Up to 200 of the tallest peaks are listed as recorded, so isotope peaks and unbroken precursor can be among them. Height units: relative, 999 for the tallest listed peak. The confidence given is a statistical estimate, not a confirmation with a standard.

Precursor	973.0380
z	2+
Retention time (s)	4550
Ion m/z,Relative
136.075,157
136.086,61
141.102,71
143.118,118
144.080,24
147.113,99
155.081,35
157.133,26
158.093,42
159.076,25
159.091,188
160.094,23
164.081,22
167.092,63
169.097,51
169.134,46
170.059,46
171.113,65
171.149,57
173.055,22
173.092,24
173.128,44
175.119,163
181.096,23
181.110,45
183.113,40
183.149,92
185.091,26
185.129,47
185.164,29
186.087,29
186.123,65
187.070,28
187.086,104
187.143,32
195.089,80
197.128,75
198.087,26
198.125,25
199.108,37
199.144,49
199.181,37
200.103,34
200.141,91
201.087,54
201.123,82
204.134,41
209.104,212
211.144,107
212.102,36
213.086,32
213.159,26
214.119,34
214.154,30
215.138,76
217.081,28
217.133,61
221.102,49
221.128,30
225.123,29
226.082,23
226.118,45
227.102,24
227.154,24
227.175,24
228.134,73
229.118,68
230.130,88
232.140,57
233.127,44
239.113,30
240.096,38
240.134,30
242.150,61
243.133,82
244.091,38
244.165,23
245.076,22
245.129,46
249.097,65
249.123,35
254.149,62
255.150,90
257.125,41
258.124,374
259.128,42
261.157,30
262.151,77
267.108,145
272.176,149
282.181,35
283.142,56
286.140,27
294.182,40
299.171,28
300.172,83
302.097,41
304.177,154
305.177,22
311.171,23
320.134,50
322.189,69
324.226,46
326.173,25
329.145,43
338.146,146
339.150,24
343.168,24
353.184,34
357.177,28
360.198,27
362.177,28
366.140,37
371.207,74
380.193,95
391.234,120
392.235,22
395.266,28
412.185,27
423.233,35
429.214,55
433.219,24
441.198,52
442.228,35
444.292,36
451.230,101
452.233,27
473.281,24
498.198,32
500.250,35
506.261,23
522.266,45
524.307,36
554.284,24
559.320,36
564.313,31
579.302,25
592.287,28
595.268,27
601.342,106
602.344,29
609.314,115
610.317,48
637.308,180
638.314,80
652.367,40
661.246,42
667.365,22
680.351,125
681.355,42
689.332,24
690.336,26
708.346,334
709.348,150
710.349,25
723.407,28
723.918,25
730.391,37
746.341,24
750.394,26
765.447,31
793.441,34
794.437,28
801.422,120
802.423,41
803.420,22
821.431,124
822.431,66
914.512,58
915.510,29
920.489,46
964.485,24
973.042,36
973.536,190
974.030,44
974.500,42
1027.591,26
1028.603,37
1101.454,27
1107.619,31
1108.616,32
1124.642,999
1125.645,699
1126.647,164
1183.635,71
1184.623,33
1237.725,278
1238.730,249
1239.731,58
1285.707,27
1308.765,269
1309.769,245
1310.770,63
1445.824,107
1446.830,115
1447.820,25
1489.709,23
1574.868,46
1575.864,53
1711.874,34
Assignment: AWLEHALPLIAEQLQGR
Assignment confidence: near certain
Mods: none
Formula: C89H141N25O24
Precursor error: +1.7 ppm
Intensity explained: 53%
From protein: Peptidase E (pepE, P0A7C7)
Residues: 15-31
Peak labels: y1-NH3 at 158.093; immonium W at 159.091; immonium W iso1 at 160.094; y1 at 175.119; a2 at 230.130; y2 at 232.140; b2 at 258.124; b2 iso1 at 259.128; int. ALP at 282.181; int. LQG at 299.171; int. EHA-H2O at 320.134; int. HAL at 322.189; int. LPL at 324.226; int. AEQ at 329.145; int. EHA at 338.146; int. EHA iso1 at 339.150; y3 at 360.198; b3 at 371.207; int. LEH at 380.193; int. ALPL at 395.266; int. WLE at 429.214; int. IAEQ at 442.228; int. LEHA at 451.230; int. LEHA iso1 at 452.233; y4 at 473.281; b4 at 500.250; int. PLIAE at 524.307; y5 at 601.342; y5 iso1 at 602.344; a5 at 609.314; a5 iso1 at 610.317; b5 at 637.308; b5 iso1 at 638.314; int. PLIAEQ at 652.367; a6 at 680.351; a6 iso1 at 681.355; b6-H2O at 690.336; b6 at 708.346; b6 iso1 at 709.348; b6 iso2 at 710.349; y6 at 730.391; b14(2+) at 793.441; y7 at 801.422; y7 iso1 at 802.423; y7 iso2 at 803.420; b7 at 821.431; b7 iso1 at 822.431; y8 at 914.512; y8 iso1 at 915.510; prec(2+) at 973.042; y9 at 1027.591; y10-NH3 at 1107.619; y10-NH3 iso1 at 1108.616; y10 at 1124.642; y10 iso1 at 1125.645; y10 iso2 at 1126.647; y11 at 1237.725; y11 iso1 at 1238.730; y11 iso2 at 1239.731; y12 at 1308.765; y12 iso1 at 1309.769; y12 iso2 at 1310.770; y13 at 1445.824; y13 iso1 at 1446.830; y14 at 1574.868; y14 iso1 at 1575.864

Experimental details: Source organism: Escherichia coli. For digestion, trypsin was used. The instrument was Q Exactive, and the fragmentation method was HCD.